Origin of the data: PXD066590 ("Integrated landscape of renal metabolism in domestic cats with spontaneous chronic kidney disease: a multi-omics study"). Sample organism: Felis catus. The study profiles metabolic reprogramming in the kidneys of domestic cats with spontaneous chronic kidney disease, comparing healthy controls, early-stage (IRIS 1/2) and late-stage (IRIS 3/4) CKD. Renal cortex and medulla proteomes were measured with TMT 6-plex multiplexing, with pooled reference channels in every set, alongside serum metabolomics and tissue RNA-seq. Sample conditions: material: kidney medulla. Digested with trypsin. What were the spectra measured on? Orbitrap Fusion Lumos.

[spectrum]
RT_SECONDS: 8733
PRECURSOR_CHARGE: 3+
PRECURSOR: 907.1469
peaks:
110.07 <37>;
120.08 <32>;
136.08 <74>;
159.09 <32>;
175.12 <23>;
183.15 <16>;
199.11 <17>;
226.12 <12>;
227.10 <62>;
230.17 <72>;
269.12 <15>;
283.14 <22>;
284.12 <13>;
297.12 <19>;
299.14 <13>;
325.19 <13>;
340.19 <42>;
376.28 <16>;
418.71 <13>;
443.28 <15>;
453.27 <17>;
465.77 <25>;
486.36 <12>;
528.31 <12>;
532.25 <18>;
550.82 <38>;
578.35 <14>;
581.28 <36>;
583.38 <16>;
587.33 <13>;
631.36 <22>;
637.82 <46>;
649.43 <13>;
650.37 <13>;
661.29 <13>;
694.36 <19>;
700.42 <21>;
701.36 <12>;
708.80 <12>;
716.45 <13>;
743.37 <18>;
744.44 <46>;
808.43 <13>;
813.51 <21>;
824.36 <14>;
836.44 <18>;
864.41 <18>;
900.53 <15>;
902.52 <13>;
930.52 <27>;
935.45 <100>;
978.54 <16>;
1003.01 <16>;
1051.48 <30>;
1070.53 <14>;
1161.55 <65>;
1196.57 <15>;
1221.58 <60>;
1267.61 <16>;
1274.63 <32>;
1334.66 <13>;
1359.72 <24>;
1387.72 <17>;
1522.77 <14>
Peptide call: K[TMT6plex]GSELWLGVDALGLNIYEQNDR (90%); alternatively [TMT6plex]-KGSELWLGVDALGLNIYEQNDR (5%)
Mods: a TMT 6/10/11-plex tag on K1
Mass error: +0.3 ppm
Matched intensity: 34%
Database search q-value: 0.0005
Protein's organism: Felis catus
Fragment matches for the leading candidate:
136.08 → immonium Y
159.09 → immonium W
175.12 → y1
230.17 → tag ion
465.77 → b6++
532.25 → y4
550.82 → b8++
631.36 → b4
661.29 → y5
716.45 → a5
744.44 → b5
824.36 → y6
902.52 → a6
930.52 → b6
1051.48 → y8
1221.58 → y10
1334.66 → y11